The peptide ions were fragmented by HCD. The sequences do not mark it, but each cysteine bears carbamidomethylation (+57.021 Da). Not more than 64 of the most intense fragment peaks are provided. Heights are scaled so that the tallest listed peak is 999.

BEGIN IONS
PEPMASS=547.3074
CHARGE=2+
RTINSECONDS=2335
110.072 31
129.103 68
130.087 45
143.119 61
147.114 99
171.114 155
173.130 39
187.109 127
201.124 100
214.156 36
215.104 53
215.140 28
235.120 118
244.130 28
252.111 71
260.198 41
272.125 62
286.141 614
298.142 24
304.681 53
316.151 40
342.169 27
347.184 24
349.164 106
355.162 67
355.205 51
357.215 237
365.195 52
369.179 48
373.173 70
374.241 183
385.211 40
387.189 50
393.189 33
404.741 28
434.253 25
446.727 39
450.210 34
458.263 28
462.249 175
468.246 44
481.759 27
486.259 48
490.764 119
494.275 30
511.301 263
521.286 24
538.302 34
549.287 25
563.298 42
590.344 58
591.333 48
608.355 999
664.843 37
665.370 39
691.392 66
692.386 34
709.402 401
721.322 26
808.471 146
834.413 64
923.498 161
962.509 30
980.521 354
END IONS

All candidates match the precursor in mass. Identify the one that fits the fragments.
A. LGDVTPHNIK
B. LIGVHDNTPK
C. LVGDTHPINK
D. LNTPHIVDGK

Option: A; peptide: LGDVTPHNIK. Matched b and y ion counts: 19 for A, 3 for B, 10 for C and 4 for D.

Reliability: 0.99
Peaks accounted for: 147.114 y(1); 260.198 y(2); 374.241 y(3); 511.301 y(4); 608.355 y(5); 304.681 y(5)²⁺; 709.402 y(6); 355.205 y(6)²⁺; 808.471 y(7); 404.741 y(7)²⁺; 923.498 y(8); 462.249 y(8)²⁺; 980.521 y(9); 490.764 y(9)²⁺; 171.114 b(2); 286.141 b(3); 385.211 b(4); 486.259 b(5); 834.413 b(8); 129.103 y(1)-H2O; 130.087 y(1)-NH3; 357.215 y(3)-NH3; 494.275 y(4)-NH3; 591.333 y(5)-NH3; 691.392 y(6)-H2O; 962.509 y(9)-H2O; 481.759 y(9)-H2O²⁺; 468.246 b(5)-H2O; 143.119 a(2); 458.263 a(5); 538.302 p-H2O²⁺; 173.130 internal-VT-CO; 187.109 internal-DV-CO; 201.124 internal-VT; 215.104 internal-DV; 235.120 internal-PH; 252.111 internal-HN; 272.125 internal-GDV; 298.142 internal-DVT-H2O; 316.151 internal-DVT; 349.164 internal-PHN; 365.195 internal-HNI; 373.173 internal-GDVT; 450.210 internal-TPHN; 110.072 H immonium